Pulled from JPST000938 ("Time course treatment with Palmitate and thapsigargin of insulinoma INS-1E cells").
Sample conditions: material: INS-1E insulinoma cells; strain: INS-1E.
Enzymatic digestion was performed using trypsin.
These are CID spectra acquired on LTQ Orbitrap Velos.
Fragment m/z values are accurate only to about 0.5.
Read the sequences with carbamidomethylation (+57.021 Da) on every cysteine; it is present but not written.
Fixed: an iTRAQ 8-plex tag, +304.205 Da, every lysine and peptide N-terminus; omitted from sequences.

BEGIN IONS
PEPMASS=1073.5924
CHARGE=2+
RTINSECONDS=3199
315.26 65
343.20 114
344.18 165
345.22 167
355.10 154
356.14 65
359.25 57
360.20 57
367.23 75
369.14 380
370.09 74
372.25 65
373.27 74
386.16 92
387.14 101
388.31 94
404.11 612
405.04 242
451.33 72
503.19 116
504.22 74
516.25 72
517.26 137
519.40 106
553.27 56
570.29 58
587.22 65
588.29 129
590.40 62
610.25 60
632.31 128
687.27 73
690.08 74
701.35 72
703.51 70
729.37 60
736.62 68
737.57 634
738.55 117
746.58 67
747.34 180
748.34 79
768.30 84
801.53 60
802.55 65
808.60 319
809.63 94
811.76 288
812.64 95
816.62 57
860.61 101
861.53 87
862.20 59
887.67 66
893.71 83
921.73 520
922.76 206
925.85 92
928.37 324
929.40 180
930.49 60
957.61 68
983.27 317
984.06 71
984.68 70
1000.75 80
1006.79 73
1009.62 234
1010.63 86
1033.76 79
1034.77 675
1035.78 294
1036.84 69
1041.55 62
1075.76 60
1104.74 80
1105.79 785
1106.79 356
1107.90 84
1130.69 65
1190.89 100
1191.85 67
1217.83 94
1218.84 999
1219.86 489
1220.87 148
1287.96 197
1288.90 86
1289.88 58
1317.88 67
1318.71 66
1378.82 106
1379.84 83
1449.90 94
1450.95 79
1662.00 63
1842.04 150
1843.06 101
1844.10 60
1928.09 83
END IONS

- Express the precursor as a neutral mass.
  Result 2145.170 Da; calc: (m/z − 1.00728) × 2.

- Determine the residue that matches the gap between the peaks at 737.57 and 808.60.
  gap=71.03; residue=alanine (A); residue mass=71.04

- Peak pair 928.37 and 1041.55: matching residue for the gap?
  The two peaks differ by 113.18; this matches leucine or isoleucine (L/I), residue mass 113.08.

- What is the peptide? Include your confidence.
  KALLAICAGDVEDY
Estimated confidence: 0.90
Runners-up: n/a

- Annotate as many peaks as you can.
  {"768.30": "y7", "928.37": "y8", "1041.55": "y9", "737.57": "b1", "808.60": "b2", "921.73": "b3", "1034.77": "b4", "1105.79": "b5", "1218.84": "b6", "1378.82": "b7", "1449.90": "b8", "811.76": "b10^2", "925.85": "b12^2", "983.27": "b13^2", "893.71": "a3", "1006.79": "a4", "1190.89": "a6", "738.55": "b1+i", "809.63": "b2+i", "922.76": "b3+i", "929.40": "y8+i", "1035.78": "b4+i", "1106.79": "b5+i", "1219.86": "b6+i", "1379.84": "b7+i", "1450.95": "b8+i"}

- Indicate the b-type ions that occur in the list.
  b1, b2, b3, b4, b5, b6, b7, b8, b10, b12 and b13.

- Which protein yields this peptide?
  Annexin A10 (Anxa10, A0ABK0L9T9, Rattus norvegicus), residues 316 to 329.